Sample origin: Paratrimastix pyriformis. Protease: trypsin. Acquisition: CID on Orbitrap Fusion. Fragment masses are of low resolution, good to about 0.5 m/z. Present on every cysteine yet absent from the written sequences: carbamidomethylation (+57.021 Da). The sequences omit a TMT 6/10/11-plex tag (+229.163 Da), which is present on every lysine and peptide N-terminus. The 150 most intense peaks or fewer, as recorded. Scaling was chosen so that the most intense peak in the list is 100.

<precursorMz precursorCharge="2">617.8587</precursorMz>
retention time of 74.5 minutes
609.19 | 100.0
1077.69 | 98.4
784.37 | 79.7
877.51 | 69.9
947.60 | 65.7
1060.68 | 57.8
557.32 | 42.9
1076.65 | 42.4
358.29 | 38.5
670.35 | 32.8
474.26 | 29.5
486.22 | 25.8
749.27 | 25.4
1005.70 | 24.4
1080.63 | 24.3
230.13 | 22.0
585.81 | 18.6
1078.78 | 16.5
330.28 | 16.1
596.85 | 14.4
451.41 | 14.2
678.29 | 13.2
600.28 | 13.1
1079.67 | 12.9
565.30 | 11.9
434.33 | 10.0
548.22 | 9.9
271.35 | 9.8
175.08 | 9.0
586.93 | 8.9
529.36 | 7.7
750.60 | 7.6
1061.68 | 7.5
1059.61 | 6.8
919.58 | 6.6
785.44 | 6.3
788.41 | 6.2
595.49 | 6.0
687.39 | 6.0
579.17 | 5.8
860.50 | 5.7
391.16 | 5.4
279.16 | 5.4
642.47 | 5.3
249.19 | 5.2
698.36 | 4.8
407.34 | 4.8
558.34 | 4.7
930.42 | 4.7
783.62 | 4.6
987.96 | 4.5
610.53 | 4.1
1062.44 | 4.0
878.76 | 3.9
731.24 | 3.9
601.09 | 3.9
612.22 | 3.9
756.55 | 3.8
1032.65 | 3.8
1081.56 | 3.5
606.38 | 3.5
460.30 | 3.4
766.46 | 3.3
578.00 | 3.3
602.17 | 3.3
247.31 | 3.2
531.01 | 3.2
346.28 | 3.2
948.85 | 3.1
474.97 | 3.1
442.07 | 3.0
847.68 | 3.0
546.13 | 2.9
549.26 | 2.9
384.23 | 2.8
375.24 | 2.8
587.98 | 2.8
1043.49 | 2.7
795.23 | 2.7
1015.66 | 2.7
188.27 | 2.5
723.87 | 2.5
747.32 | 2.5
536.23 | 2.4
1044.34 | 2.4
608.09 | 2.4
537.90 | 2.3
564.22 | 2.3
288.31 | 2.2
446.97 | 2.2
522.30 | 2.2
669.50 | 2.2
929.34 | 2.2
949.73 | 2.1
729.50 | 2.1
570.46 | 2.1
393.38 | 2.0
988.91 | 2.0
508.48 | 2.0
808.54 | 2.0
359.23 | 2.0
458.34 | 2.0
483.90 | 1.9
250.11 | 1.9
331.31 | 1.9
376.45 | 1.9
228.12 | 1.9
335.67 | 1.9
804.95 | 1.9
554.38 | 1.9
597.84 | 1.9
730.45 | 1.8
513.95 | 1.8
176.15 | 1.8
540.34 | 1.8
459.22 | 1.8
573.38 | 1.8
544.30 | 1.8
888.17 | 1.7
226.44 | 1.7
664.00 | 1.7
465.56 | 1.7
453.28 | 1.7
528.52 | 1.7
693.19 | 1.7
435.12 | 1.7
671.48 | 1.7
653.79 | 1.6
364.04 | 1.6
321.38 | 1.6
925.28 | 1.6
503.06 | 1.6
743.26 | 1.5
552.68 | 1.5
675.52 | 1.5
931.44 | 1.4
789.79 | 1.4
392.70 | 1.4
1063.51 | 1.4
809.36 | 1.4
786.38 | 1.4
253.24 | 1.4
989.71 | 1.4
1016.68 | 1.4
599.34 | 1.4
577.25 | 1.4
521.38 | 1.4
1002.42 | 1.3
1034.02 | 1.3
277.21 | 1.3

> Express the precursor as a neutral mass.
The value is 1233.703 Da, the product of (m/z − 1.00728) and 2.

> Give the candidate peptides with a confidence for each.
QQALNYLR
How sure: firm, 99%

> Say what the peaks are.
  175.08 y1
  288.31 y2
  330.28 a1
  358.29 b1
  359.23 b1 13C
  434.33 y3-17
  451.41 y3
  486.22 b2
  529.36 a3
  548.22 y4-17
  549.26 y4-17 13C
  557.32 b3
  558.34 b3 13C
  565.30 y4
  609.19 precursor-18^2+
  670.35 b4
  671.48 b4 13C
  678.29 y5
  749.27 y6
  766.46 b5-18
  784.37 b5
  785.44 b5 13C
  860.50 y7-17
  877.51 y7
  930.42 b6-17
  931.44 b6-17 13C
  947.60 b6
  1043.49 b7-17
  1060.68 b7
  1061.68 b7 13C